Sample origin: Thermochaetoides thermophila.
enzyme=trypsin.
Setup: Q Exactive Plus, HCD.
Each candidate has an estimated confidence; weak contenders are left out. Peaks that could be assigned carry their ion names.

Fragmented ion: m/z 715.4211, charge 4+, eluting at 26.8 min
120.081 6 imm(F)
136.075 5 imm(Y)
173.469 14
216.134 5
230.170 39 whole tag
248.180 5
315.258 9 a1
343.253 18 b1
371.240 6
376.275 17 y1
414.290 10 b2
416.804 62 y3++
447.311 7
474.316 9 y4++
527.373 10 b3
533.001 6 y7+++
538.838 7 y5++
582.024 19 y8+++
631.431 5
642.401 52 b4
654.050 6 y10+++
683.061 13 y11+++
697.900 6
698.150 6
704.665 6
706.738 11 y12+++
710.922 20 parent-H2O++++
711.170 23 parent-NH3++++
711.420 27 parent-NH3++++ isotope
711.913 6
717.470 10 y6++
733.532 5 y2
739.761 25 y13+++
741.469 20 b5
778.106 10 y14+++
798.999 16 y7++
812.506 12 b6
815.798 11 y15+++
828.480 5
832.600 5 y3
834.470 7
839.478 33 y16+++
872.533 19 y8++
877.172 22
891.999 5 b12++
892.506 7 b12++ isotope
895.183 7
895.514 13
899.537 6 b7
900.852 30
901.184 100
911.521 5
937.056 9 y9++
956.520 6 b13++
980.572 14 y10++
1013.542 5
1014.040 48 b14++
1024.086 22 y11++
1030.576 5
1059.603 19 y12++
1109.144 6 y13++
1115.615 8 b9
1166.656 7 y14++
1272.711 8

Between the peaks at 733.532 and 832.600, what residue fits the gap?
The distance between the peaks is 99.068, which fits the residue mass of valine (V), 99.068.

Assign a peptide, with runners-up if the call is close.
[TMT6plex]-IALDVASSEFYK[TMT6plex]EDVK[TMT6plex]K[TMT6plex]
Estimated probability: 0.99

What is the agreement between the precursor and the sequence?
Calculated m/z 715.4226 implies an error of -2.1 ppm.